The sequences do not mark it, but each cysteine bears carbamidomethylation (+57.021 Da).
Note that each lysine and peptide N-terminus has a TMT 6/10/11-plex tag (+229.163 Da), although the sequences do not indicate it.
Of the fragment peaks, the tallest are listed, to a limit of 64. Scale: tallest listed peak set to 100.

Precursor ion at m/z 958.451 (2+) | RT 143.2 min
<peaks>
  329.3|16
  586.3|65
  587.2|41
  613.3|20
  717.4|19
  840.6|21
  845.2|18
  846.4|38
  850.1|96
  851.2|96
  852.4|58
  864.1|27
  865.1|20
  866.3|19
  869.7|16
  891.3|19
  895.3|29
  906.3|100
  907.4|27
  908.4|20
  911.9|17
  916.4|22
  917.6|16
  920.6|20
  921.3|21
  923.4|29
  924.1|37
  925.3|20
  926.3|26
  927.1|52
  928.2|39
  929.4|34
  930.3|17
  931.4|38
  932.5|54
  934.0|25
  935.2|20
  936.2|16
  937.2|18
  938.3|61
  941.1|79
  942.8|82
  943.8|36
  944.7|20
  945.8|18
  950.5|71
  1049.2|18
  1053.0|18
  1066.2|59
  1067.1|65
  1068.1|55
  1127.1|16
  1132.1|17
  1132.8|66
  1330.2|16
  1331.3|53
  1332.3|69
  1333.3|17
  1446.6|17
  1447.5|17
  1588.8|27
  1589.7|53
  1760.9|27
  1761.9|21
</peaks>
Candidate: VAADMFSDGNFNWGR (prob. 90%)
Formula: C82[13C]4H123N22[15N]O25S
Intensity explained: 12%
Bonds covered: 4 of 14
From protein: Apoptosis regulator BAX (BAX, Q07812)
Protein positions: 95-109
Neutral mass: 1914.887 Da
Order taken from the database: V1-D4, S7-D8, G9-R15
Fragment annotation: y7 = 850.1 | y11 = 1330.2 | b4 = 586.3 | b5 = 717.4 | b6 = 864.1 | b8 = 1066.2

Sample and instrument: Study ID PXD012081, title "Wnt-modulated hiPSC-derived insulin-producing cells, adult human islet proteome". The sample under study is from Homo sapiens. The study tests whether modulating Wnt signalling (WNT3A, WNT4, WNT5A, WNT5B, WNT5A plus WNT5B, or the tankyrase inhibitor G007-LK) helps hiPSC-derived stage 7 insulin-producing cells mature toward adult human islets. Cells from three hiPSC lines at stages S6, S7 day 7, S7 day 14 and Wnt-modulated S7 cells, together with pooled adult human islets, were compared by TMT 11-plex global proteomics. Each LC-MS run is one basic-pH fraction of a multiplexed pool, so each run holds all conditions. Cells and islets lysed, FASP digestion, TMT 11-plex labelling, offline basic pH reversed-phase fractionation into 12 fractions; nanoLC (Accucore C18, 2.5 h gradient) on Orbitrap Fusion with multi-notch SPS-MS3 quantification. Sample conditions: run type: fraction series; material: hiPSC-derived pancreatic endocrine cells and adult pancreatic islets (mixed in TMT pool); extract: basic pH reversed-phase peptide fraction. For digestion, trypsin was used. Fragmentation: CID; instrument: Orbitrap Fusion. Fragment tolerance: 0.5 m/z.